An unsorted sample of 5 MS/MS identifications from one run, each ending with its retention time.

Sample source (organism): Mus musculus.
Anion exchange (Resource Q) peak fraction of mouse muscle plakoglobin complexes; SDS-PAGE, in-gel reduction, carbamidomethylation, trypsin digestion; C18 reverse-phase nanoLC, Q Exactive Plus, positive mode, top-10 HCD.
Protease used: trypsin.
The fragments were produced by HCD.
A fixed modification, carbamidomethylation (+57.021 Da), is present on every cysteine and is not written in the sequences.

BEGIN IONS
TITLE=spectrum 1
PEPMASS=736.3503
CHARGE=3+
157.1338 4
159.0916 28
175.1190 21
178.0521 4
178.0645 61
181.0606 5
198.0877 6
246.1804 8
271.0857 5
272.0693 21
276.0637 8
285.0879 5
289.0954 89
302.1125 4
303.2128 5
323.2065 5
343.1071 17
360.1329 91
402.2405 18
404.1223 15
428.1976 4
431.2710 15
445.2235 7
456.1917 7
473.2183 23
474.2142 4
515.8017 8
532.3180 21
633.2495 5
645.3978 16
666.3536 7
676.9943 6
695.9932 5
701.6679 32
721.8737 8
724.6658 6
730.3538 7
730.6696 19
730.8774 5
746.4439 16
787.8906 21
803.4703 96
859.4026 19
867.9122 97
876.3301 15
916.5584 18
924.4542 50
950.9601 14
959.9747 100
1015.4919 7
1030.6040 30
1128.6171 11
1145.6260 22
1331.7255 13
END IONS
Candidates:
  CQAICDQWDNLGTLTQKR (firm)
Interpreted peaks: {"159.0916": "imm W", "175.1190": "y1", "271.0857": "b2-H2O", "272.0693": "b2-NH3", "276.0637": "int CD", "289.0954": "b2", "302.1125": "int WD", "303.2128": "y2", "323.2065": "y5²⁺", "343.1071": "b3-NH3", "360.1329": "b3", "402.2405": "y7²⁺", "404.1223": "int CDQ", "431.2710": "y3", "445.2235": "a4", "456.1917": "b4-NH3", "473.2183": "b4", "515.8017": "y9²⁺", "532.3180": "y4", "633.2495": "b5", "645.3978": "y5", "666.3536": "y11²⁺", "721.8737": "y12-NH3²⁺", "730.3538": "precursor-H2O³⁺", "730.6696": "precursor-NH3³⁺", "746.4439": "y6", "787.8906": "y13²⁺", "803.4703": "y7", "859.4026": "y14-NH3²⁺", "867.9122": "y14²⁺", "876.3301": "b7", "916.5584": "y8", "924.4542": "y15²⁺", "950.9601": "y16-H2O²⁺", "959.9747": "y16²⁺", "1015.4919": "y17-NH3²⁺", "1030.6040": "y9", "1145.6260": "y10"}
Recorded at 58.8 min

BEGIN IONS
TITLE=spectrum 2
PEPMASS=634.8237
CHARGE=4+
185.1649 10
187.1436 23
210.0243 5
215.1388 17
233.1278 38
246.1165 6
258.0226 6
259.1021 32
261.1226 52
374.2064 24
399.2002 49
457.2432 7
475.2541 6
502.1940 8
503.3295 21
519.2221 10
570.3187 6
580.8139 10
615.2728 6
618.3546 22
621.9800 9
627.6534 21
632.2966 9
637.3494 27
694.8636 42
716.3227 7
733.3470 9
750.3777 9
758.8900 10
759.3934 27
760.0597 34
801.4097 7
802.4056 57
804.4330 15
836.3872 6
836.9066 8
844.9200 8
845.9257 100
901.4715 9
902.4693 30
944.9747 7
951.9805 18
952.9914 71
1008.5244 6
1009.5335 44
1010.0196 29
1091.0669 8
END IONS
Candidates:
  SGNPYITLSSQDINNKWDTVRK (firm)
Interpreted peaks: {"187.1436": "int IT-CO", "215.1388": "int IT", "233.1278": "int PY-CO", "259.1021": "b3", "261.1226": "int PY", "374.2064": "int PYI", "475.2541": "int PYIT", "502.1940": "b5-NH3", "503.3295": "y4", "519.2221": "b5", "580.8139": "y9²⁺", "615.2728": "b6-NH3", "618.3546": "y5", "632.2966": "b6", "637.3494": "y10²⁺", "694.8636": "y11²⁺", "716.3227": "b7-NH3", "733.3470": "b7", "750.3777": "y12-NH3²⁺", "758.8900": "y12²⁺", "760.0597": "y19³⁺", "802.4056": "y13²⁺", "804.4330": "y6", "845.9257": "y14²⁺", "902.4693": "y15²⁺", "952.9914": "y16²⁺", "1009.5335": "y17²⁺", "1091.0669": "y18²⁺"}
Recorded at 56.0 min

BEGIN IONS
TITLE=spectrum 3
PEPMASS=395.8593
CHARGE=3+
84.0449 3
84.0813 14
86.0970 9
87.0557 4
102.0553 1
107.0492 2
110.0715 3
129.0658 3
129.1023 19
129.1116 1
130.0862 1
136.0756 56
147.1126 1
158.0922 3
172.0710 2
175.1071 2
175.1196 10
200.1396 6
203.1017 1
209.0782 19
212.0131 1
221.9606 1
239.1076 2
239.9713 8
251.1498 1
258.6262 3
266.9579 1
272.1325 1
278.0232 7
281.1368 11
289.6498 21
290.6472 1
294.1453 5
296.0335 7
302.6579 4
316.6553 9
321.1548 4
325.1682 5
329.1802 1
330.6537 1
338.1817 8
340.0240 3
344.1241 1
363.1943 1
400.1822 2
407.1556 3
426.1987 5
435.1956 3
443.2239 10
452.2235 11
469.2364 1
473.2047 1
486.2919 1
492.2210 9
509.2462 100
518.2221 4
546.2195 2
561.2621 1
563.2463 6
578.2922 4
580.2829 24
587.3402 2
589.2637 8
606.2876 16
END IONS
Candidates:
  AKENYAGNYR (firm)
Interpreted peaks: {"84.0449": "imm E-H2O", "84.0813": "imm K-NH3", "87.0557": "imm N", "102.0553": "imm E", "129.0658": "int AG", "129.1116": "imm R", "136.0756": "imm Y", "158.0922": "y1-NH3", "172.0710": "int GN", "175.1196": "y1", "200.1396": "b2", "290.6472": "y5²⁺", "321.1548": "y2-NH3", "329.1802": "b3", "330.6537": "b6-NH3²⁺", "338.1817": "y2", "407.1556": "int ENY", "426.1987": "b4-NH3", "435.1956": "y3-NH3", "443.2239": "b4", "452.2235": "y3", "492.2210": "y4-NH3", "509.2462": "y4", "578.2922": "a5", "580.2829": "y5", "589.2637": "b5-NH3", "606.2876": "b5"}
Recorded at 25.1 min

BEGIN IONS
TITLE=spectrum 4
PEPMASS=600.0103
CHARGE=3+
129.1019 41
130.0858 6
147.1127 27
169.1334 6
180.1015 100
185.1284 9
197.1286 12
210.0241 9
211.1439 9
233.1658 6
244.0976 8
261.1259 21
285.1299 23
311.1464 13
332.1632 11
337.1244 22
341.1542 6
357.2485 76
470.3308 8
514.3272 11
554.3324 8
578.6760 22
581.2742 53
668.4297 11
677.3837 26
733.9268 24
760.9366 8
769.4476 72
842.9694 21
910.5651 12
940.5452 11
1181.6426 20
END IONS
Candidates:
  LM[Oxidation]ALSNEIKNPTIPLK (firm)
Interpreted peaks: {"129.1019": "y1-H2O", "130.0858": "y1-NH3", "147.1127": "y1", "185.1284": "int AL", "197.1286": "b2-CH4SO", "211.1439": "int IP", "261.1259": "b2", "332.1632": "b3", "357.2485": "y3", "470.3308": "y4", "578.6760": "precursor-CH4SO³⁺", "668.4297": "y6", "677.3837": "y12²⁺", "733.9268": "y13²⁺", "760.9366": "y14-NH3²⁺", "769.4476": "y14²⁺", "842.9694": "y15²⁺", "910.5651": "y8"}
Recorded at 54.4 min

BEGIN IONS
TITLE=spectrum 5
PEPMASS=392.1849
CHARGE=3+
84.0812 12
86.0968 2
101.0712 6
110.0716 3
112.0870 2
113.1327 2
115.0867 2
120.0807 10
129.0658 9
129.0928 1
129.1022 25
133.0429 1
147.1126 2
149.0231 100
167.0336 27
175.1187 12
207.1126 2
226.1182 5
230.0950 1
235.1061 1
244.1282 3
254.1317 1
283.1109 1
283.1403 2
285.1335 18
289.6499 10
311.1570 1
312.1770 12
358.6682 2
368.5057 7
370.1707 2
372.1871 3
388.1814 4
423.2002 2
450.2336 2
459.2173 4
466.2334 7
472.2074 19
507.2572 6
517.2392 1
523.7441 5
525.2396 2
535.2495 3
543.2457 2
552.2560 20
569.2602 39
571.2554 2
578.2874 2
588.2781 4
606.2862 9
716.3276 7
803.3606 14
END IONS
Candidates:
  AGDKSFPCHR (firm)
Interpreted peaks: {"84.0812": "imm K-NH3", "101.0712": "a2", "110.0716": "imm H", "112.0870": "imm R-NH3", "120.0807": "imm F", "129.0658": "b2", "133.0429": "imm C(cam)", "175.1187": "y1", "207.1126": "int SF-CO", "235.1061": "int SF", "244.1282": "int DK", "285.1335": "y4²⁺", "311.1570": "y7³⁺", "312.1770": "y2", "358.6682": "y5²⁺", "368.5057": "y9³⁺", "372.1871": "b4", "388.1814": "int GDKS", "459.2173": "b5", "466.2334": "y7²⁺", "472.2074": "y3", "523.7441": "y8²⁺", "543.2457": "y9-H2O²⁺", "552.2560": "y9²⁺", "569.2602": "y4", "588.2781": "b6-H2O", "606.2862": "b6", "716.3276": "y5", "803.3606": "y6"}
Recorded at 21.7 min